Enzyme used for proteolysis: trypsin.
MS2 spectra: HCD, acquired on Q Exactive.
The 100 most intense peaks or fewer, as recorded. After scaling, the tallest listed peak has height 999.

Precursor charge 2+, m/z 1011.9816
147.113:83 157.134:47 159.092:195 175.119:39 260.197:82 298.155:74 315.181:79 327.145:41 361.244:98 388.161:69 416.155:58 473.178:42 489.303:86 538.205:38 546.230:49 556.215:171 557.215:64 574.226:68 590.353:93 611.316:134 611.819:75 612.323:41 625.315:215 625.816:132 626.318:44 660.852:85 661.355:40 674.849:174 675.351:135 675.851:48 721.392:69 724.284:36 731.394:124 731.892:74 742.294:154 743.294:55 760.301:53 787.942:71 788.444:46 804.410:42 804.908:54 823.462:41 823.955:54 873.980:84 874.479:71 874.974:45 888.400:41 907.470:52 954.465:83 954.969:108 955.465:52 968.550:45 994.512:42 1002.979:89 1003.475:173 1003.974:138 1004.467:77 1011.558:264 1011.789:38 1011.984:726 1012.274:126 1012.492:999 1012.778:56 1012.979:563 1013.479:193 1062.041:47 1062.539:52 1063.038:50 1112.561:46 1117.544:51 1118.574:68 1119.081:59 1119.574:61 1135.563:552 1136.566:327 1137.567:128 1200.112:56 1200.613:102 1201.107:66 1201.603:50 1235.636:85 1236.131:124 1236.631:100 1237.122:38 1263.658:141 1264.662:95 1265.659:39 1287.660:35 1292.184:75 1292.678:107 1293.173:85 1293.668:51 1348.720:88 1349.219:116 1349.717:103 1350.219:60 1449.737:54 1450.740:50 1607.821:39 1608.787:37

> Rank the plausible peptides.
N[+0.9840]GGWGTWKPMWMTGATLK
Estimated probability: 99%

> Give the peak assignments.
1012.492 [precursor^2+i], 1011.984 [precursor^2], 1135.563 [y10], 1136.566 [y10+i], 159.092 [immonium W], 1003.475 [precursor-17^2], 556.215 [b6-18], 742.294 [b7-18], 1263.658 [y11], 1003.974 [precursor-17^2+i], 1137.567 [y10+2i], 954.969 [y17^2+i], 361.244 [y3], 1264.662 [y11+i], 590.353 [y6], 1002.979 [precursor-18^2], 489.303 [y5], 147.113 [y1], 954.465 [y17^2], 260.197 [y2], 315.181 [internal WK], 388.161 [a4], 721.392 [y7], 574.226 [b6], 557.215 [b6-18+i], 416.155 [b4], 743.294 [b7-18+i], 1449.737 [y12], 804.908 [y14^2+i], 760.301 [b7], 955.465 [y17^2+2i], 907.470 [y8], 1117.544 [y10-18], 1450.740 [y12+i], 546.230 [a6], 473.178 [b5], 804.410 [y14^2], 888.400 [b8], 1607.821 [y14], 1265.659 [y11+2i]